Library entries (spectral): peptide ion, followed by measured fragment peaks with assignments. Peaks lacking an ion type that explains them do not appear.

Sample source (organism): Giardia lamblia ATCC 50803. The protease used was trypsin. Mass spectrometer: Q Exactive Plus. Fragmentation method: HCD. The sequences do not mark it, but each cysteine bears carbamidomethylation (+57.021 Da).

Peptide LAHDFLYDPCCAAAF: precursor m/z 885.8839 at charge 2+
133.043   260 immonium C(cam), 136.076   417 immonium Y, 166.086   391 y1, 237.124   277 y2, 303.112   226 internal-CAA, 322.187   98 b3, 418.121   198 internal-PCC, 437.215   165 b4
488.231   84 b8++, 489.159   138 internal-PCCA, 536.762   83 b9++, 560.196   155 internal-PCCAA, 584.284   323 b5, 616.774   97 b10++, 631.233   144 internal-PCCAAA, 696.788   84 b11++
697.374   339 b6, 732.309   180 b12++, 767.824   126 b13++, 796.310   97 y7, 860.431   391 b7, 957.441   114 b8-H2O, 975.456   1000 b8, 1232.551   154 b10
1463.613   84 b12
Confidence in the match: 0.99